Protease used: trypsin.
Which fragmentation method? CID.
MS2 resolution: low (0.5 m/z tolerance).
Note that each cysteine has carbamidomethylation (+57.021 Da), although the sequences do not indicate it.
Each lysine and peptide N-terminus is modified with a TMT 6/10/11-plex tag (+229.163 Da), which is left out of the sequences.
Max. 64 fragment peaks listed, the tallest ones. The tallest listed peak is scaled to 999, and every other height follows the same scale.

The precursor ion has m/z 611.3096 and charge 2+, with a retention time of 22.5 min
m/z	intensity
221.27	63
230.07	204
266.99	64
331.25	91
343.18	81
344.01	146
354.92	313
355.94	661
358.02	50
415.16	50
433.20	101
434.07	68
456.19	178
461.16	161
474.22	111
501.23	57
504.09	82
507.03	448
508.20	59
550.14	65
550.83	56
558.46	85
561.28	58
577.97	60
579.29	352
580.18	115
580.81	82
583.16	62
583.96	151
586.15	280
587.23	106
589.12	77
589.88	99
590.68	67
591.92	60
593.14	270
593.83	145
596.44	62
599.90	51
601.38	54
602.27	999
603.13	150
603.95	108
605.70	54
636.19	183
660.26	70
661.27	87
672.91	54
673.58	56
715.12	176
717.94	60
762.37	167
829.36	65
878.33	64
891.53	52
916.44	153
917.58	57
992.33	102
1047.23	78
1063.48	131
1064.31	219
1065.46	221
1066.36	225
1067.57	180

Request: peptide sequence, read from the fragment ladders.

The precursor is at m/z 611.3096, its charge is 2+, and its neutral mass is 1220.605 Da.

y fragments, read from the C-terminus, starting with one water and one proton (19.018):
y ion 507.03: +488.01 = tentatively K(+229.16) + M, order unknown
y ion 636.19: +129.16 = E
y ion 878.33: +242.14 = tentatively E + L/I, or N + Q, order unknown
What remains between the final y ion and the whole peptide (MH+)? 343.28 = N with the terminal +229.16

b series, N-terminal end first, starting from the mass of a proton (1.007):
b1 344.01: +343.00 = N with the terminal +229.16
b3 586.15: +242.14 = tentatively E + L/I, or N + Q, order unknown
b4 715.12: +128.97 = E
b ion 829.36: +114.24 = perhaps N, or G + G
b ion 916.44: +87.08 = S
b ion 1047.23: +130.79 = M
Last b ion to whole peptide (MH+, less water): 156.37 = R

Sequence with mass gaps: N[242.14]E[114.24]SMR.

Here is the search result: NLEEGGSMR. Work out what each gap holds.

242.14 Da is LE, whose residues add up to 242.127.
114.24 Da is GG, whose residues add up to 114.043.
The peptide's calculated mass is 1220.602 Da.

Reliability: 98%
Assigned peaks: 344.01 = b1, 507.03 = y5, 508.20 = y5 isotope, 586.15 = b3, 587.23 = b3 isotope, 602.27 = p-H2O++, 636.19 = y6, 715.12 = b4, 829.36 = b6, 878.33 = y8, 916.44 = b7, 917.58 = b7 isotope, 1047.23 = b8